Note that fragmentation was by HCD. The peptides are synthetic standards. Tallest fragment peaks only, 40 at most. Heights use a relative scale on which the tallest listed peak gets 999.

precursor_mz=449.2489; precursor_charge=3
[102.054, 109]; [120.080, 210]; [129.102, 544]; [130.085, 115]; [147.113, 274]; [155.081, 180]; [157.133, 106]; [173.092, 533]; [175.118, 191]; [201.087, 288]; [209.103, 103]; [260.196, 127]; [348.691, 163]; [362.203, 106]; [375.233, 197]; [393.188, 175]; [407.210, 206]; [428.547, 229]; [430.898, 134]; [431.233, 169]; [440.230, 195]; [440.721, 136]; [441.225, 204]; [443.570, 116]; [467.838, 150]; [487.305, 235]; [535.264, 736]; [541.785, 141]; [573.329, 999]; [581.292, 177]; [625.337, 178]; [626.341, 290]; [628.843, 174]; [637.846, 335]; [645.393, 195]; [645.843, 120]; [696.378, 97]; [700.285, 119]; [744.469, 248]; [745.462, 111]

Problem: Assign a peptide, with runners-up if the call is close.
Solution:
  AEGDTKVSQAVLK - firm, 99%

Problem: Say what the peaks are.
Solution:
ion	m/z
y11++	573.33
b11-NH3++	535.26
y1-H2O	129.10
a2	173.09
y12++	637.85
b2	201.09
y1	147.11
y9++	487.31
y6	645.39
y12-H2O++	628.84
y2	260.20
prec-NH3+++	443.57
y1-NH3	130.09
Imm-E	102.05

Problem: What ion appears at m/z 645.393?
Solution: m/z 645.393 is due to y6, that is, the last 6 residues (SQAVLK), charge 1+.

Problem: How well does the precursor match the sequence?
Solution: The error is 0.0 ppm relative to the theoretical m/z of 449.2489.

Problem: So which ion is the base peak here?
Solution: The peak at m/z 573.329 is assigned to y11++, which represents the last 11 residues (GDTKVSQAVLK), charge 2+.

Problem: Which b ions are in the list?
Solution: b2.